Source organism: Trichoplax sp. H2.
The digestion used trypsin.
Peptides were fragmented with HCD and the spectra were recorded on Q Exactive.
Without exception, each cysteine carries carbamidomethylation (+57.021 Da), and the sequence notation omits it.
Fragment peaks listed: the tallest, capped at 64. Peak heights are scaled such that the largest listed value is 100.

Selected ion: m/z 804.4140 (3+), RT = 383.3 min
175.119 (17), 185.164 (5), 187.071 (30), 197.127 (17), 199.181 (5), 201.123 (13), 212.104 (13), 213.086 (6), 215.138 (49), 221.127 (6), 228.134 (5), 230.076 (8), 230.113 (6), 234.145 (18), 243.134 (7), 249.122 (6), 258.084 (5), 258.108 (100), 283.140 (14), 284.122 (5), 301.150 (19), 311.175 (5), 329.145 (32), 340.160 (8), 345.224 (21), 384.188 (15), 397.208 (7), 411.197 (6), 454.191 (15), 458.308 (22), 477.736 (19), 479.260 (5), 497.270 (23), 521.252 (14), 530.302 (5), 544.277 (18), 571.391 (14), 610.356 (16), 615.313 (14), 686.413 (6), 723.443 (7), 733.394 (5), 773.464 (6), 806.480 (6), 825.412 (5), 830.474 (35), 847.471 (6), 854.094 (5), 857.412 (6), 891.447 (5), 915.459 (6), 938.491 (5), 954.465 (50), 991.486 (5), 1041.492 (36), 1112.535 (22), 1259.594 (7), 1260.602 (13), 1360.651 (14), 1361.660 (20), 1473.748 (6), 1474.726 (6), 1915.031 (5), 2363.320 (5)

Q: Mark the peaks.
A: y2 +SK at 234.145, y3 +Y at 397.208, y4 +F at 544.277, y5 +A at 615.313, y7 +NQ at 857.412, y8 +P at 954.465, y8 2+ at 477.736, y9 +S at 1041.492, y9 2+ at 521.252, y10 +A at 1112.535, y11 +F at 1259.594, y12 +T at 1360.651, y13 +L at 1473.748, b2 +AD at 187.071, b3 +A at 258.108, b4 +A at 329.145, b9 at 825.412, b10 +L at 938.491, a3 at 230.113, a4 at 301.150, int. LT-H2O at 197.127, int. PN at 212.104, int. LT at 215.138, int. TF-CO at 221.127, int. TF at 249.122, int. PNQ at 340.160, int. PASQ at 384.188, int. PNQA at 411.197, int. PASQL at 497.270, int. PASQLL at 610.356, y12 isotope at 1361.660

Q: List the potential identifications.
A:
1) ADAAPASQLLLTFASPNQAFYSK (prob. 0.99)

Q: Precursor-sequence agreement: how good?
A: Referenced to the computed m/z of 804.4129, the error is +1.4 ppm.

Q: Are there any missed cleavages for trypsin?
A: None.

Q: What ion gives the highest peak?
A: Ion: b3. m/z: 258.108. Corresponds to the first 3 residues (ADA), charge 1+.

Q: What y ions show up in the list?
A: y2, y3, y4, y5, y7, y8, y9, y10, y11, y12 and y13.